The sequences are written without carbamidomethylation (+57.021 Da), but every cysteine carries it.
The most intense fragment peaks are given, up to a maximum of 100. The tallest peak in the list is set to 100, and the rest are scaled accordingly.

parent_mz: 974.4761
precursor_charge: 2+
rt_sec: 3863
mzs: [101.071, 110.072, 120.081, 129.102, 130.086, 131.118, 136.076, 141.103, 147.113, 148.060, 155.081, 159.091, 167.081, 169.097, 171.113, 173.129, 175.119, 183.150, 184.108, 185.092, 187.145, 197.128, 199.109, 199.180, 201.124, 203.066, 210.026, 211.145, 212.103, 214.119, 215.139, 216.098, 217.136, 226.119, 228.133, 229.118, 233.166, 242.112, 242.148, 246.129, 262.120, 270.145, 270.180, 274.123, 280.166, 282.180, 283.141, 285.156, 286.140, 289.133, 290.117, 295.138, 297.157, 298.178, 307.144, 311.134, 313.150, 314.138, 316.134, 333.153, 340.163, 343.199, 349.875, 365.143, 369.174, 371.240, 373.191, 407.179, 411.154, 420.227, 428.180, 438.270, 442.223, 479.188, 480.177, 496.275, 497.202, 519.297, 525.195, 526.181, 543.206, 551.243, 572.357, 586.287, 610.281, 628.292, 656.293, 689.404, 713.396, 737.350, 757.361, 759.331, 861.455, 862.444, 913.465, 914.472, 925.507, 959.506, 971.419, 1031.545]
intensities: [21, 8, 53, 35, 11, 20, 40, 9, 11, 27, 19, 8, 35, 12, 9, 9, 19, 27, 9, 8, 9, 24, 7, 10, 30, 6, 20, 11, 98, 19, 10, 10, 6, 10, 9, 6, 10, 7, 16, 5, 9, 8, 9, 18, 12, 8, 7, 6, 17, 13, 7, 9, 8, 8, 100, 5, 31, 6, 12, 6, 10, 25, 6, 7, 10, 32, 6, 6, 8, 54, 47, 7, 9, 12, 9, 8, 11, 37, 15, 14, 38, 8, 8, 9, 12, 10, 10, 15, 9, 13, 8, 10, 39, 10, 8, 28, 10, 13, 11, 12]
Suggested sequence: PNTDDLFNAVGDGIVLCK
Match confidence: firm
Chemical formula: C84H134N22O29S
Mass error: -1.6 ppm
Cleavages seen: 12 of 17
Protein match: Plastin-2 (Lcp1, Q61233)
Location: 148-165
Organism: Mus musculus
Observed mass: 1946.938 Da
Ions assigned: 120.081 is imm F, 129.102 is y1-H2O+, 130.086 is y1-NH3+, 147.113 is y1+, 184.108 is a2+, 212.103 is b2+, 228.133 is internal AVG, 270.180 is internal GIV, 285.156 is a3+, 286.140 is internal DGI, 289.133 is y2-H2O+, 290.117 is y2-NH3+, 295.138 is b3-H2O+, 307.144 is y2+, 313.150 is b3+, 333.153 is internal FNA, 373.191 is internal VLC, 411.154 is b4-NH3+, 420.227 is y3+, 428.180 is b4+, 519.297 is y4+, 525.195 is b5-H2O+, 526.181 is b5-NH3+, 543.206 is b5+, 628.292 is a6+, 656.293 is b6+, 689.404 is y6+, 861.455 is y8+, 971.419 is b9-NH3+, 1031.545 is y10+

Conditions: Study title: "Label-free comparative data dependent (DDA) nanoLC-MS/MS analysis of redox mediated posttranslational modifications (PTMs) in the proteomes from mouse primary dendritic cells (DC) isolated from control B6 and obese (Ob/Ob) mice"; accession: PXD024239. Sample organism: Mus musculus. Peptides were produced with trypsin as the protease. Analysis was carried out on Q Exactive HF.